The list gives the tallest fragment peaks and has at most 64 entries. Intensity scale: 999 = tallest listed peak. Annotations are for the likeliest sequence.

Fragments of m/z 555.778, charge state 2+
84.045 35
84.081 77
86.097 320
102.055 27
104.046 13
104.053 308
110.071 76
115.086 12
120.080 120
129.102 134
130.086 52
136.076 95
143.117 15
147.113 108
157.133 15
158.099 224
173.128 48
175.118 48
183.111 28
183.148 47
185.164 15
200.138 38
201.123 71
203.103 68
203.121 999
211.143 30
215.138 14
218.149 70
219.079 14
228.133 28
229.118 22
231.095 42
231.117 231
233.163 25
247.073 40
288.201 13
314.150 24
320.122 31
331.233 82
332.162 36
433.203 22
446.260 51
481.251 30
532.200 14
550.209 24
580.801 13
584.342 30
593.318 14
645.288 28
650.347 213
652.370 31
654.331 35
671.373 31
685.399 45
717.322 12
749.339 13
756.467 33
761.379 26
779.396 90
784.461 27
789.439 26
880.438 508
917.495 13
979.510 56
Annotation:
147.113,y1
218.149,y2
331.233,y3
446.260,y4
593.318,y5
650.347,y6
779.396,y7
880.438,y8
979.510,y9
231.117,b2
332.162,b3
129.102,y1-H2O
130.086,y1-NH3
200.138,y2-H2O
201.123,y2-NH3
761.379,y7-H2O
481.251,y9-H2O++
314.150,b3-H2O
203.121,a2
203.103,int(TE-CO)
229.118,int(DL)
231.095,int(TE)
320.122,int(GFD)
84.045,imm E-H2O
84.081,imm K-NH3
86.097,imm L/I
102.055,imm E
104.053,imm M
120.080,imm F
Top hit: MVTEGFDLAK
Estimated confidence: near certain
Competing matches: none
PTMs: none | Elemental formula: C49H79N11O16S | Calculated monoisotopic mass: 1109.5427 Da | Explained intensity: 76% | Bond coverage: 9 of 9 | From protein: T-complex protein 1 subunit zeta (100116924, A0A7M7G7V0) | Taxon: Nasonia vitripennis | Observed mass: 1109.541 Da

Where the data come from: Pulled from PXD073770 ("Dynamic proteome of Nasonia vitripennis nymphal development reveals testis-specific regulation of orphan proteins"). The material is from Nasonia vitripennis. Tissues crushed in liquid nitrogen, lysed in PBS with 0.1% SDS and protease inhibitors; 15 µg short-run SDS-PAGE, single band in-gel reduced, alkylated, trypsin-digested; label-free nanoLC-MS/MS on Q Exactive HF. Protease for the digest: trypsin. Measurements were performed with Q Exactive HF as the instrument.